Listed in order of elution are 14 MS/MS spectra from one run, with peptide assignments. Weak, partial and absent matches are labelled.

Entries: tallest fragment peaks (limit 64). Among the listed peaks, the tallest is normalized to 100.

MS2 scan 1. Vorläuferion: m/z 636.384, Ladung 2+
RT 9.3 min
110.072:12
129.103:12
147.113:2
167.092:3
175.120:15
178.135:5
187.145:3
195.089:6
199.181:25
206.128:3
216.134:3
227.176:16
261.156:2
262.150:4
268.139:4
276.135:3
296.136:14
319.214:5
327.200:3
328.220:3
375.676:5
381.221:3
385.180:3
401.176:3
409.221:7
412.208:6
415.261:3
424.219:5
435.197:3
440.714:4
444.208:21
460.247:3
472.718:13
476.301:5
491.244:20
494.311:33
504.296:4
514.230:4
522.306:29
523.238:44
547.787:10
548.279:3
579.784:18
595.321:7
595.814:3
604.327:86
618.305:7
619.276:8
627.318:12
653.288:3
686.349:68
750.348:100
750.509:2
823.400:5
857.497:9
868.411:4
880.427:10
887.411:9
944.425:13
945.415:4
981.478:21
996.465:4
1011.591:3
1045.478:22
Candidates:
1) KASKPMIIAANK (probable, 90%)
Monoisotopic mass: 1270.7431 Da
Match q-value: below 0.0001
Protein's organism: Methanococcus maripaludis
Explained peaks: 147.113 = y1 | 261.156 = y2 | 857.497 = y8 | 415.261 = b4 | 1011.591 = b10 | 129.103 = y1-H2O | 494.311 = b5-H2O
Probable co-eluting peptide: LLTGHPEM[Oxidation]TTR, 2+, precursor 636.33. Ions: 175.120 = y1 | 227.176 = b2 | 522.306 = b5 | 653.288 = y5 | 750.348 = y6 | 944.425 = y8 | 1045.478 = y9

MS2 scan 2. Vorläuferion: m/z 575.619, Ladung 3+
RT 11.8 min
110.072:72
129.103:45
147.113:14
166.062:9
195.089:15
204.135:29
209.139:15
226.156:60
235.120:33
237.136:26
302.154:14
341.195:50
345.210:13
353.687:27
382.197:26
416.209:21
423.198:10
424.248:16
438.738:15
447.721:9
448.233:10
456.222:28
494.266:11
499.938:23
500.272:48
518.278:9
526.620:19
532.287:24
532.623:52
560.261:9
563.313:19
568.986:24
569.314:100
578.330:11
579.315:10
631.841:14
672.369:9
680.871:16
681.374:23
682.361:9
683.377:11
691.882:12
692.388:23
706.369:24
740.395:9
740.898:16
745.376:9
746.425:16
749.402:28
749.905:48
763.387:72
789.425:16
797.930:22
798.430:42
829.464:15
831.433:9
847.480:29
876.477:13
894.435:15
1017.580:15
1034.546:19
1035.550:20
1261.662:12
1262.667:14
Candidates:
1) HLASHGLDPDSYREK (probable, 90%)
Monoisotopic mass: 1723.8278 Da
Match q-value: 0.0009
Protein's organism: Nitratidesulfovibrio vulgaris
Explained peaks: 147.113 = y1 | 682.361 = y5 | 894.435 = y7 | 447.721 = y7^2 | 302.154 = b6^2 | 416.209 = b8^2 | 129.103 = y1-H2O | 110.072 = imm. H
Probable co-eluting peptide: KPHVNIGTIGHIDHGK, 3+, precursor 574.99. Ions: 204.135 = y2 | 226.156 = b2 | 341.195 = y3 | 456.222 = y4 | 706.369 = y6 | 763.387 = y7 | 847.480 = b8 | 876.477 = y8 | 1034.546 = y10 | 1261.662 = y12

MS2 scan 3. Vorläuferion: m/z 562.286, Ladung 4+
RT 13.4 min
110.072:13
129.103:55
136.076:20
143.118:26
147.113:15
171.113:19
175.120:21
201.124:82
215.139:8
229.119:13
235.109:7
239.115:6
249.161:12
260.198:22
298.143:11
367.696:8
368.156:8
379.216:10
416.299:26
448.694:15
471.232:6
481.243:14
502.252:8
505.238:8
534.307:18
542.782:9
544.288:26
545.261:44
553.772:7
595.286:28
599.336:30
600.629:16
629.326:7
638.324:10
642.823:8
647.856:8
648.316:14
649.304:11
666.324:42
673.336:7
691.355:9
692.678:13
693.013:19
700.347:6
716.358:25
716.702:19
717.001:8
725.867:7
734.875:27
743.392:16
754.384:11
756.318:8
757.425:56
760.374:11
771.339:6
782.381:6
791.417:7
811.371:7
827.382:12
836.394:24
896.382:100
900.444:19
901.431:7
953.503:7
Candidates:
1) VAYIKGTNDAEMAKNGHADLK (probable, 90%)
Monoisotopic mass: 2245.1161 Da
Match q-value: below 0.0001
Protein's organism: Nitratidesulfovibrio vulgaris
Explained peaks: 147.113 = y1 | 260.198 = y2 | 754.384 = y7 | 542.782 = y10^2 | 642.823 = y12^2 | 505.238 = y14^3 | 836.394 = y16^2 | 900.444 = y17^2 | 600.629 = y17^3 | 638.324 = y18^3 | 692.678 = y19^3 | 716.358 = y20^3 | 171.113 = b2 | 129.103 = y1-H2O | 827.382 = y16-H2O^2 | 143.118 = a2 | 110.072 = imm. H | 136.076 = imm. Y | 693.013 = y19^3 iso1

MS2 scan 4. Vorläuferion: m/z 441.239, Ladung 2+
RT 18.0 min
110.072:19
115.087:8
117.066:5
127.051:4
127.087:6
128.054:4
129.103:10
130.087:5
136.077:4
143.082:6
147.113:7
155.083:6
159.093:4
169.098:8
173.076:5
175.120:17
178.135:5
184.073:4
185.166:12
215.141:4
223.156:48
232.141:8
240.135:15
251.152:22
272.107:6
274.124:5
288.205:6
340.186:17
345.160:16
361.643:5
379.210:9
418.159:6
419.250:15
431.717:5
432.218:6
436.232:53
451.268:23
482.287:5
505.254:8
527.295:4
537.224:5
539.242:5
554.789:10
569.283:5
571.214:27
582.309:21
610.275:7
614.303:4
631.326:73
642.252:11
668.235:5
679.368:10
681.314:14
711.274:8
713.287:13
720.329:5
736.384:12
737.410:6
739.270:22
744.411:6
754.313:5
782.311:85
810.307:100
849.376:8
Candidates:
1) HIPDLMR (probable, 95%)
Monoisotopic mass: 880.4589 Da
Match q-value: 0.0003
Protein's organism: Nitratidesulfovibrio vulgaris
Explained peaks: 175.120 = y1 | 419.250 = y3 | 631.326 = y5 | 744.411 = y6 | 251.152 = b2 | 614.303 = y5-NH3 | 223.156 = a2 | 110.072 = imm. H
Probable co-eluting peptide: GSGPMYLR, 2+, precursor 440.72. Ions: 288.205 = y2 | 451.268 = y3 | 582.309 = y4 | 679.368 = y5 | 736.384 = y6

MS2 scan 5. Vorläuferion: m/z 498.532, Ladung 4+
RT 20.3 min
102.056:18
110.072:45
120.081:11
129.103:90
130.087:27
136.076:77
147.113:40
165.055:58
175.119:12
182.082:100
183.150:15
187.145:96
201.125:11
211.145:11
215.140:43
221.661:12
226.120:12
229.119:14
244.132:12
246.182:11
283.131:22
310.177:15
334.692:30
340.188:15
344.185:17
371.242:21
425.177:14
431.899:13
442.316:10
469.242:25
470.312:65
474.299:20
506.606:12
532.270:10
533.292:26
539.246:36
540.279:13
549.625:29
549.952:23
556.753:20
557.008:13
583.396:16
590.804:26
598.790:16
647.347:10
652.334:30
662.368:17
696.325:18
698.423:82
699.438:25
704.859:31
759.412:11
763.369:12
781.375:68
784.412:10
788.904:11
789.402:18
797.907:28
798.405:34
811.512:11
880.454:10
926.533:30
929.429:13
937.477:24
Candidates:
1) TRIVLDLDKGPDGHEVVK (confident, 99%)
Monoisotopic mass: 1990.0847 Da
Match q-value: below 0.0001
Protein's organism: Nitratidesulfovibrio vulgaris
Explained peaks: 147.113 = y1 | 246.182 = y2 | 474.299 = y4 | 334.692 = y6^2 | 880.454 = y8 | 937.477 = y9 | 469.242 = y9^2 | 533.292 = y10^2 | 590.804 = y11^2 | 647.347 = y12^2 | 431.899 = y12^3 | 704.859 = y13^2 | 371.242 = b3 | 470.312 = b4 | 583.396 = b5 | 698.423 = b6 | 811.512 = b7 | 926.533 = b8 | 662.368 = b12^2 | 759.412 = b14^2 | 506.606 = b14^3 | 549.625 = b15^3 | 129.103 = y1-H2O | 130.087 = y1-NH3 | 442.316 = a4 | 102.056 = imm. E | 110.072 = imm. H
Probable co-eluting peptide: TLELGGDYK, 2+, precursor 498.26. Ions: 215.140 = b2 | 310.177 = y2 | 344.185 = b3 | 539.246 = y5 | 652.334 = y6 | 781.375 = y7

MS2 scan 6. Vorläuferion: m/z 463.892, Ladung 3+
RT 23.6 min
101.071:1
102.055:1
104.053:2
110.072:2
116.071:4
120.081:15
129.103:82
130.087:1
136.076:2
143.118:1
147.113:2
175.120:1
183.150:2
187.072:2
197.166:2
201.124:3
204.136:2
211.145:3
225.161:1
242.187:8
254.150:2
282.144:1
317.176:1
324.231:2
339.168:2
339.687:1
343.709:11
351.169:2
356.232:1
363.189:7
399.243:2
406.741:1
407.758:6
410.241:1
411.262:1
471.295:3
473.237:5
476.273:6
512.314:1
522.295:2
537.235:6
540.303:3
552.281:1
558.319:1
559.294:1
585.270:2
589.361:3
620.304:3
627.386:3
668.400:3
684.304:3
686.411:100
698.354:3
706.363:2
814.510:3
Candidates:
1) MKEGIFFGEGM[Oxidation]K (probable, 90%)
Monoisotopic mass: 1388.6468 Da
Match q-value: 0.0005
Protein's organism: Methanococcus maripaludis
Explained peaks: 147.113 = y1 | 351.169 = y3 | 537.235 = y5 | 684.304 = y6 | 559.294 = b5 | 706.363 = b6 | 129.103 = y1-H2O | 130.087 = y1-NH3 | 473.237 = y5-CH4SO | 620.304 = y6-CH4SO | 102.055 = imm. E | 104.053 = imm. M | 120.081 = imm. F

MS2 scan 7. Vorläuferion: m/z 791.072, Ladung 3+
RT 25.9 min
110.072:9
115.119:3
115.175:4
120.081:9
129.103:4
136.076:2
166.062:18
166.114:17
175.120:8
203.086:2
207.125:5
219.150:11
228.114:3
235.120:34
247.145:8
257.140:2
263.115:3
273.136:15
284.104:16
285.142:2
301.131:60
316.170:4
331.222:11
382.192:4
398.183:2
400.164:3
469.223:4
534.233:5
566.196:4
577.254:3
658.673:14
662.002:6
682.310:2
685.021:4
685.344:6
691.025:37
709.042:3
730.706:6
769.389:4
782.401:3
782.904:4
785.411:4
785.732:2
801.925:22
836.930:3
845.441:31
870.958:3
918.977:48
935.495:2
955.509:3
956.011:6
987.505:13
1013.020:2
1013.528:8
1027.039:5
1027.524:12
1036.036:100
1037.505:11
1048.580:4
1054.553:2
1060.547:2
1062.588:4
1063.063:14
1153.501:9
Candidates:
1) YHPHFSPAGTNANFASIIDRR (probable, 90%)
Monoisotopic mass: 2370.1618 Da
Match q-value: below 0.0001
Protein's organism: Nitratidesulfovibrio vulgaris
Explained peaks: 175.120 = y1 | 331.222 = y2 | 166.114 = y2^2 | 801.925 = y15^2 | 845.441 = y16^2 | 918.977 = y17^2 | 987.505 = y18^2 | 658.673 = y18^3 | 1036.036 = y19^2 | 691.025 = y19^3 | 301.131 = b2 | 398.183 = b3 | 682.310 = b5 | 469.223 = b8^2 | 836.930 = y16-NH3^2 | 1027.524 = y19-NH3^2 | 273.136 = a2 | 207.125 = int(HP-CO) | 235.120 = int(HP) | 382.192 = int(PHF) | 110.072 = imm. H | 120.081 = imm. F | 136.076 = imm. Y
Probable co-eluting peptide: FRDDIAQLTPYSR, 2+, precursor 791.41. Ions: 534.233 = b4 | 935.495 = y8 | 1048.580 = y9 | 1060.547 = b9

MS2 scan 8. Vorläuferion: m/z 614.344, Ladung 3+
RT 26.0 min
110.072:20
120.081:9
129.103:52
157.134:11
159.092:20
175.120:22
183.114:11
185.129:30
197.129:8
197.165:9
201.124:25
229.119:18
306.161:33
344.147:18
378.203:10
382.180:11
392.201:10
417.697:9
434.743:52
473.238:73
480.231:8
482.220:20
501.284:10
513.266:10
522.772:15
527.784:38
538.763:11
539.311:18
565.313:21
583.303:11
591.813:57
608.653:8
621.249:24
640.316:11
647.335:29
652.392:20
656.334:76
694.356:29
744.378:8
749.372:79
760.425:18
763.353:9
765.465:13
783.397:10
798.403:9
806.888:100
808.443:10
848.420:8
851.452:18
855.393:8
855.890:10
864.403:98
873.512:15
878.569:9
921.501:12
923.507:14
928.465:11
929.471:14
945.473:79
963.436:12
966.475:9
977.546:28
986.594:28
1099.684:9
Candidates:
1) HKATGNVGVGIIEGYGLR (probable, 90%)
Monoisotopic mass: 1839.9955 Da
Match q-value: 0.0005
Protein's organism: Nitratidesulfovibrio vulgaris
Explained peaks: 175.120 = y1 | 565.313 = y5 | 694.356 = y6 | 977.546 = y9 | 921.501 = b10 | 110.072 = imm. H

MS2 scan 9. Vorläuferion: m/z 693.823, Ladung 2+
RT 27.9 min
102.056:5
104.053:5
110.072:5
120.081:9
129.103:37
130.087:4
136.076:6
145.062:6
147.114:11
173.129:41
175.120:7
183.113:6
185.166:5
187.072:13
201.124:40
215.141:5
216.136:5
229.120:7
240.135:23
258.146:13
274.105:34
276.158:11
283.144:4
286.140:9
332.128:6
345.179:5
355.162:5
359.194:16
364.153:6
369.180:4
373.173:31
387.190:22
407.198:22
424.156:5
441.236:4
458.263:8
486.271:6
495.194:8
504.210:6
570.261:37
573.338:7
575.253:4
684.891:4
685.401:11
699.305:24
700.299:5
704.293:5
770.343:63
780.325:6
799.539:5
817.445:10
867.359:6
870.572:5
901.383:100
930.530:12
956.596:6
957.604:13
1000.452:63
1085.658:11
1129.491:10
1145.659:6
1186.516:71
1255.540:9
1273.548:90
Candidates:
1) ISGEVMAEYMEK (confident, 99%)
Monoisotopic mass: 1385.6207 Da
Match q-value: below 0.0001
Protein's organism: Nitratidesulfovibrio vulgaris
Explained peaks: 147.114 = y1 | 276.158 = y2 | 407.198 = y3 | 570.261 = y4 | 699.305 = y5 | 770.343 = y6 | 901.383 = y7 | 1000.452 = y8 | 1129.491 = y9 | 1186.516 = y10 | 1273.548 = y11 | 201.124 = b2 | 258.146 = b3 | 387.190 = b4 | 129.103 = y1-H2O | 130.087 = y1-NH3 | 1255.540 = y11-H2O | 183.113 = b2-H2O | 240.135 = b3-H2O | 369.180 = b4-H2O | 173.129 = a2 | 359.194 = a4 | 145.062 = int(SG) | 187.072 = int(GE) | 229.120 = int(EV) | 274.105 = int(SGE) | 286.140 = int(GEV) | 332.128 = int(MAE) | 364.153 = int(AEY) | 373.173 = int(SGEV) | 424.156 = int(EYM) | 495.194 = int(MAEY) | 102.056 = imm. E | 104.053 = imm. M | 136.076 = imm. Y

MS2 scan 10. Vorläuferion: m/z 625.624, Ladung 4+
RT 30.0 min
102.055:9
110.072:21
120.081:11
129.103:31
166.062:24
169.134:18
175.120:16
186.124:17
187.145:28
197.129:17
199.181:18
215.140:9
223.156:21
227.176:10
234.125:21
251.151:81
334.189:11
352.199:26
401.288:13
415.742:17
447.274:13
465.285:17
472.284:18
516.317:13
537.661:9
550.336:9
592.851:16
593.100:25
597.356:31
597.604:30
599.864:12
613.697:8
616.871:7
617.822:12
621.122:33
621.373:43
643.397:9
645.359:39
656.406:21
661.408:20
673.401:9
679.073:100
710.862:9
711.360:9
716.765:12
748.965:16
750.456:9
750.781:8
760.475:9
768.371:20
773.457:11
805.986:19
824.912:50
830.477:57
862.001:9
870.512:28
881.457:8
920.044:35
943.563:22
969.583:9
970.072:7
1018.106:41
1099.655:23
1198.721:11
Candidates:
1) LHTLPVVENGKLVGVIGKEDLLR (confident, 99%)
Monoisotopic mass: 2498.4584 Da
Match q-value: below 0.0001
Protein's organism: Nitratidesulfovibrio vulgaris
Explained peaks: 175.120 = y1 | 401.288 = y3 | 516.317 = y4 | 645.359 = y5 | 773.457 = y6 | 830.477 = y7 | 415.742 = y7^2 | 943.563 = y8 | 472.284 = y8^2 | 1099.655 = y10 | 1198.721 = y11 | 599.864 = y11^2 | 656.406 = y12^2 | 748.965 = y14^2 | 805.986 = y15^2 | 537.661 = y15^3 | 870.512 = y16^2 | 920.044 = y17^2 | 613.697 = y17^3 | 969.583 = y18^2 | 1018.106 = y19^2 | 679.073 = y19^3 | 716.765 = y20^3 | 750.456 = y21^3 | 597.356 = y22^4 | 251.151 = b2 | 352.199 = b3 | 465.285 = b4 | 661.408 = b6 | 760.475 = b7 | 862.001 = y16-NH3^2 | 334.189 = b3-H2O | 447.274 = b4-H2O | 643.397 = b6-H2O | 223.156 = a2 | 621.122 = precursor-H2O^4 | 621.373 = precursor-NH3^4 | 169.134 = int(PV-CO) | 186.124 = int(GK) | 187.145 = int(TL-CO) | 197.129 = int(PV) | 199.181 = int(LL-CO) | 215.140 = int(TL) | 227.176 = int(LL) | 102.055 = imm. E | 110.072 = imm. H | 597.604 = y22^4 iso1

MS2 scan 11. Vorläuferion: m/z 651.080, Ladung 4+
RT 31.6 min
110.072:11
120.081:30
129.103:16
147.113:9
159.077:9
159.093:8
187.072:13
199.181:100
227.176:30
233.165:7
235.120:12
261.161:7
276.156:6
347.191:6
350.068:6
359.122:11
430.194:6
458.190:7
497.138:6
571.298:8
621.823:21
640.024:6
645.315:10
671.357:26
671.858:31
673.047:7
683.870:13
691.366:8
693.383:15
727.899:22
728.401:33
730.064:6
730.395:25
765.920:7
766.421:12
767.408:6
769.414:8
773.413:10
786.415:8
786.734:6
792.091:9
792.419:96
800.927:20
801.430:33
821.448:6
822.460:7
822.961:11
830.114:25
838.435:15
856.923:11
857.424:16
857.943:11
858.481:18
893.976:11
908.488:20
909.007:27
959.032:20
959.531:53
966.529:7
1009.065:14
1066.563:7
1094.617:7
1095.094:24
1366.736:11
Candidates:
1) ILDDDGWSVPHPFTLSGAPHQGVR (probable, 90%)
Monoisotopic mass: 2600.2772 Da
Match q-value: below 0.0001
Protein's organism: Nitratidesulfovibrio vulgaris
Explained peaks: 693.383 = y6 | 347.191 = y6^2 | 821.448 = y8 | 908.488 = y9 | 1366.736 = y13 | 683.870 = y13^2 | 800.927 = y15^2 | 893.976 = y17^2 | 227.176 = b2 | 792.419 = y15-NH3^2 | 199.181 = a2 | 110.072 = imm. H | 120.081 = imm. F | 159.093 = imm. W | 801.430 = y15^2 iso1

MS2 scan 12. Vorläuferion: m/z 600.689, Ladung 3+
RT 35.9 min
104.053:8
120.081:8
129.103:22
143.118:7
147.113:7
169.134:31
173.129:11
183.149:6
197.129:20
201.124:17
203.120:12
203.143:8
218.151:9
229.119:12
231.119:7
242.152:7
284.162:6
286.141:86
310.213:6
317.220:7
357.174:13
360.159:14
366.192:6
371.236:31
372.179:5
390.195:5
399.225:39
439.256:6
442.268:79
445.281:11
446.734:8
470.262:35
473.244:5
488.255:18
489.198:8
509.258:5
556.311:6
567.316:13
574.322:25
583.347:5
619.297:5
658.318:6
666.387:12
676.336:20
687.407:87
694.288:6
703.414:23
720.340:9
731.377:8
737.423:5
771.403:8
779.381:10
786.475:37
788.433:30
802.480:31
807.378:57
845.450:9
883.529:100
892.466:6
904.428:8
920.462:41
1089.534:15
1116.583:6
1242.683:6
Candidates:
1) KIFLDGNPIVGTLTGVR (possible, 60%)
Explained peaks: 703.414 = y7 | 802.480 = y8 | 788.433 = b7 | 583.347 = y12-H2O^2 | 771.403 = b7-NH3 | 120.081 = imm. F
Probable co-eluting peptide: ISTMKDMLPVLEQVAK, 3+, precursor 601.67. Ions: 147.113 = y1 | 201.124 = b2 | 218.151 = y2 | 317.220 = y3 | 574.322 = y5 | 676.336 = b6 | 687.407 = y6 | 786.475 = y7 | 807.378 = b7 | 883.529 = y8 | 920.462 = b8 | 1116.583 = b10 | 1242.683 = y11

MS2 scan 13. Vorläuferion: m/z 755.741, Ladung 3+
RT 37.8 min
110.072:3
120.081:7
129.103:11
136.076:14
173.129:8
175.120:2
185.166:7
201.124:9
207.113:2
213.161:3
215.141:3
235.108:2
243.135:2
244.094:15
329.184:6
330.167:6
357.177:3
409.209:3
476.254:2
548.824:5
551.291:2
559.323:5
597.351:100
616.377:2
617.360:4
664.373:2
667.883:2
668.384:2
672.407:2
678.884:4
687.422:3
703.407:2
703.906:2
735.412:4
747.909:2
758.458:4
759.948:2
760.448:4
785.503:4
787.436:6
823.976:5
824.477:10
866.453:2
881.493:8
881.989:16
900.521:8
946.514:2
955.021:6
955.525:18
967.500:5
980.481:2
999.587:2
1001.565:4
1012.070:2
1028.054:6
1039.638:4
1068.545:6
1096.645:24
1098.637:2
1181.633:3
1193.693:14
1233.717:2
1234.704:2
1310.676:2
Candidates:
1) AGDLFDGALATHGPAIAASALAVR (confident, 99%)
Monoisotopic mass: 2264.1913 Da
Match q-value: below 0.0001
Protein's organism: Nitratidesulfovibrio vulgaris
Explained peaks: 175.120 = y1 | 616.377 = y6 | 687.422 = y7 | 758.458 = y8 | 1039.638 = y11 | 1096.645 = y12 | 548.824 = y12^2 | 1233.717 = y13 | 617.360 = y13^2 | 667.883 = y14^2 | 703.407 = y15^2 | 759.948 = y16^2 | 823.976 = y18^2 | 881.493 = y19^2 | 955.021 = y20^2 | 244.094 = b3 | 357.177 = b4 | 946.514 = y20-NH3^2 | 329.184 = a4 | 110.072 = imm. H | 120.081 = imm. F | 668.384 = y14^2 iso1 | 703.906 = y15^2 iso1 | 760.448 = y16^2 iso1 | 881.989 = y19^2 iso1

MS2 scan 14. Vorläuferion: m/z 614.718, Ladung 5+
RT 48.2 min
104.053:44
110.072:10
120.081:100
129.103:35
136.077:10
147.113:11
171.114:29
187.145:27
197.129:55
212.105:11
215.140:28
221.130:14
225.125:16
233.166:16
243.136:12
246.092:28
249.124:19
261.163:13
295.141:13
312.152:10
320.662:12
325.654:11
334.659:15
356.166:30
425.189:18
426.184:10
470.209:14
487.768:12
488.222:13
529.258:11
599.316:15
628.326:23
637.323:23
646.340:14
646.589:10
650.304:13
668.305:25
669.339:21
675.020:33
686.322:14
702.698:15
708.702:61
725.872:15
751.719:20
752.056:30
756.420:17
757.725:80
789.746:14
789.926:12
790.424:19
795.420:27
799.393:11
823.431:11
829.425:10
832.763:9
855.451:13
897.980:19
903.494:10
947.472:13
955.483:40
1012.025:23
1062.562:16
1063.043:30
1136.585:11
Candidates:
1) ELMNPTIFTIDSEKSLFEAFKVMNHK (confident, 99%)
Monoisotopic mass: 3068.5351 Da
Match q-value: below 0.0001
Protein's organism: Methanococcus maripaludis
Explained peaks: 147.113 = y1 | 529.258 = y4 | 628.326 = y5 | 756.420 = y6 | 903.494 = y7 | 487.768 = y8^2 | 789.926 = y13^2 | 897.980 = y15^2 | 955.483 = y16^2 | 637.323 = y16^3 | 1012.025 = y17^2 | 675.020 = y17^3 | 1062.562 = y18^2 | 708.702 = y18^3 | 757.725 = y19^3 | 795.420 = y20^3 | 243.136 = b2 | 488.222 = b4 | 686.322 = b6 | 129.103 = y1-H2O | 225.125 = b2-H2O | 356.166 = b3-H2O | 470.209 = b4-H2O | 668.305 = b6-H2O | 215.140 = a2 | 212.105 = int(NP) | 221.130 = int(FT-CO) | 233.166 = int(IF-CO) | 246.092 = int(MN) | 249.124 = int(FT) | 261.163 = int(IF) | 104.053 = imm. M | 110.072 = imm. H | 120.081 = imm. F | 790.424 = y13^2 iso1

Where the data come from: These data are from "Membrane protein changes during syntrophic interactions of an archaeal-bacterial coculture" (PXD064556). The study covers Nitratidesulfovibrio vulgaris str. Hildenborough and Methanococcus maripaludis S2. The sample: material: whole cells; medium: CCMA medium, anaerobic, 37 °C; time: stationary phase. The proteins were cleaved with trypsin. Fragmentation: HCD; instrument: Orbitrap Exploris 480.